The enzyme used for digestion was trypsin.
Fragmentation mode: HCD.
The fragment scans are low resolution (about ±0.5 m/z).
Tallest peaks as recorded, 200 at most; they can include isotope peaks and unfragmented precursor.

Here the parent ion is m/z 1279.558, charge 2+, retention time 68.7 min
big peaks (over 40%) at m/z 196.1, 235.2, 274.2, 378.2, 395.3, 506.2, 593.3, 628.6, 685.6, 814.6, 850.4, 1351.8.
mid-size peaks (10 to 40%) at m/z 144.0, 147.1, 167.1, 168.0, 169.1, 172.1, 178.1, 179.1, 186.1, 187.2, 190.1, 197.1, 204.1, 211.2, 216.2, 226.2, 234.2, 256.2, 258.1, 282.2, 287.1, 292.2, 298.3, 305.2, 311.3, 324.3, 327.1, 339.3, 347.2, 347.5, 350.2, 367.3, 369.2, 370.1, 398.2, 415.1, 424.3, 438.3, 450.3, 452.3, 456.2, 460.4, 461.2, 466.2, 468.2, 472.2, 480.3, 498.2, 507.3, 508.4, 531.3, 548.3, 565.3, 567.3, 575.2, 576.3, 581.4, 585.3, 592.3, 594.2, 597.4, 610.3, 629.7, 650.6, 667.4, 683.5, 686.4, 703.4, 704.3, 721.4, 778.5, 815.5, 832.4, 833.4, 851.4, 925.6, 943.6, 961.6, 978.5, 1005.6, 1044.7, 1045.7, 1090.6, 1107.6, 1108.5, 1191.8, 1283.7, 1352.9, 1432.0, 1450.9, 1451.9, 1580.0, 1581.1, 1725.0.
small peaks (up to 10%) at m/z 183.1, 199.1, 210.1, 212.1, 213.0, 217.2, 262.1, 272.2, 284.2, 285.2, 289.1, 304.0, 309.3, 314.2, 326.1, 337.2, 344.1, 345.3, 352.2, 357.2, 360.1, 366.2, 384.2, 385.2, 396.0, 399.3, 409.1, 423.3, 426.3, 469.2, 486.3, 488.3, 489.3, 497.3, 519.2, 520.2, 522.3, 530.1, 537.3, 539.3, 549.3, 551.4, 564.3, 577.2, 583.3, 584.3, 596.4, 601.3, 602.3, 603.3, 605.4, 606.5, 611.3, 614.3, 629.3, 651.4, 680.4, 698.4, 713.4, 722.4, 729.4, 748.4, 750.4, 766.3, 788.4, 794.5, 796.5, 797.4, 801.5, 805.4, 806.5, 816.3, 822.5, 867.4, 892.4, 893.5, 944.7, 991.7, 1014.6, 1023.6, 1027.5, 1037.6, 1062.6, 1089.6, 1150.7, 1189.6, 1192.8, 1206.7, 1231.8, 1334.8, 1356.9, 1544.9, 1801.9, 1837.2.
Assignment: SEIC[+57.0215]TMEYLPHC[+57.0215]GSDGIVYGNR, probability 0.20; or SEIC[+57.0215]TMEYIPHC[+57.0215]GSDGIVYGNR, probability 0.20
Peak assignments (first sequence): {"199.1": "b2-H2O", "272.2": "y2-NH3", "289.1": "y2", "472.2": "b4-H2O", "703.4": "y6-H2O", "721.4": "y6", "778.5": "y7", "833.4": "b7-H2O or b14²⁺", "1014.6": "b8", "1037.6": "y10"}